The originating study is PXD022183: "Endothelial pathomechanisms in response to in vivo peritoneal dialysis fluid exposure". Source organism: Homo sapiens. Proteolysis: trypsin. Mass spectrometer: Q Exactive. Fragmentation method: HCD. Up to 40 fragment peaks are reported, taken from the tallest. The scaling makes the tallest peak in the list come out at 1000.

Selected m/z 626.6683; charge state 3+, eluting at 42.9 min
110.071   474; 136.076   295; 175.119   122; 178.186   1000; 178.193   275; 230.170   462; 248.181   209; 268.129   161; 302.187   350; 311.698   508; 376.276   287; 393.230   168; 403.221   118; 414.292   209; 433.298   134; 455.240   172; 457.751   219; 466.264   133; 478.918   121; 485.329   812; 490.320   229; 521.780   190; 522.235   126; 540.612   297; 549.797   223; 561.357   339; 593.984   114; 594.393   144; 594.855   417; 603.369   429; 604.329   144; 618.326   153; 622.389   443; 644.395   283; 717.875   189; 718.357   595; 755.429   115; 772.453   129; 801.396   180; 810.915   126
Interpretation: (tmt)-AIAHYEQQM(ox)GQK(tmt) - 99%
Molecular formula: C76[13C]8H134N20[15N]2O24S; Error: -2.2 ppm; Share of listed intensity explained: 45%; Bond coverage: 8 of 11; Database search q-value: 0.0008; Observed mass: 1876.983 Da; Residues whose order the peaks leave open: A1-I2, Q8-M9, G10-Q11
Peak annotations: 376.276 -> y1; 561.357 -> y3; 414.292 -> b2; 485.329 -> b3; 622.389 -> b4; 311.698 -> b4++; 393.230 -> b5++; 457.751 -> b6++; 521.780 -> b7++; 644.395 -> y4-CH4SO; 772.453 -> y5-CH4SO; 594.393 -> a4; 110.071 -> imm(H); 136.076 -> imm(Y); 230.170 -> whole tag